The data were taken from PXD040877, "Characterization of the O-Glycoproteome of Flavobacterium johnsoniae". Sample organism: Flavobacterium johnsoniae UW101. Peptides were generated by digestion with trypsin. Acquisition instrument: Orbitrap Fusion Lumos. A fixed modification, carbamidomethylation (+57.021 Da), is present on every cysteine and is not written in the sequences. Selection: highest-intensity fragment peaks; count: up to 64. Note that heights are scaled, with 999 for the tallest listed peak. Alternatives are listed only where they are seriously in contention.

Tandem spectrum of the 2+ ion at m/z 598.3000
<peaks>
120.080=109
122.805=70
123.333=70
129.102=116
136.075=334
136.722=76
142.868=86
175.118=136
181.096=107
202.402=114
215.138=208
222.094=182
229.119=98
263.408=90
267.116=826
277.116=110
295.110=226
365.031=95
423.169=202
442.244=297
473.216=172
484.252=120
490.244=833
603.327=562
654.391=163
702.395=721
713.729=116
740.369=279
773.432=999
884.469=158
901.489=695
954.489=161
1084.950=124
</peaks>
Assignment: MYQAVLPSMR (prob. 0.99)
Mods: none
Formula: C52H86N14O14S2
Precursor error: -2.9 ppm
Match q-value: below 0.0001
Protein: Short-chain dehydrogenase/reductase SDR (Fjoh_3192, A5FF05)
Location: 117-126
Organism: Flavobacterium johnsoniae
Neutral mass: 1194.585 Da
Order taken from the database: M1-Y2, P7-M9
Peak annotations:
  175.118 y1 +R
  490.244 y4 +PSM
  603.327 y5 +L
  702.395 y6 +V
  773.432 y7 +A
  901.489 y8 +Q
  295.110 b2 +MY
  423.169 b3 +Q
  473.216 y4-NH3
  884.469 y8-NH3
  442.244 y8-H2O++
  267.116 a2
  136.075 imm Y